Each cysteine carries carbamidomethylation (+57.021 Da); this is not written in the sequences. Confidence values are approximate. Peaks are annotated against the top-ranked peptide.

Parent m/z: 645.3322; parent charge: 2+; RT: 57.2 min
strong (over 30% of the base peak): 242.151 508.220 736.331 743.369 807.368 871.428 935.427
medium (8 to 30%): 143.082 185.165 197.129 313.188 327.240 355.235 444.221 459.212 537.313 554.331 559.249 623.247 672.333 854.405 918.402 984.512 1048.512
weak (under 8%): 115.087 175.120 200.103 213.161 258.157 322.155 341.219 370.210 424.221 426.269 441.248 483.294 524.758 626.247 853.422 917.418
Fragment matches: 115.087 is a2 | 143.082 is b2 | 175.120 is y1 | 185.165 is internal-VI-CO | 200.103 is internal-QA | 213.161 is internal-VI | 242.151 is b3 | 258.157 is y2-CH4SO | 313.188 is internal-IQA | 322.155 is y2 | 327.240 is a4 | 341.219 is internal-VIQ | 355.235 is b4 | 426.269 is internal-IQAL | 444.221 is y4-CH4SO | 459.212 is y8-H2O++ | 483.294 is b5 | 508.220 is y4 | 524.758 is y9++ | 554.331 is b6 | 559.249 is y5-CH4SO | 623.247 is y5 | 672.333 is y6-CH4SO | 736.331 is y6 | 743.369 is y7-CH4SO | 807.368 is y7 | 871.428 is y8-CH4SO | 917.418 is y8-H2O | 918.402 is y8-NH3 | 935.427 is y8 | 984.512 is y9-CH4SO | 1048.512 is y9
Match: AAVIQALDGEM[Oxidation]R
Match confidence: 99%
Mods: oxidation on M11 | Formula: C53H92N16O19S | Calculated monoisotopic mass: 1288.6445 Da | Cleavages seen: 9 of 11 | Protein match: Squalene synthase (FDFT1, P37268) | Taxon: Homo sapiens | Measured neutral mass: 1288.650 Da | Stretches of unproven order: G9-E10

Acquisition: The sample under study is from Homo sapiens. Tandem mass spectra were obtained by HCD.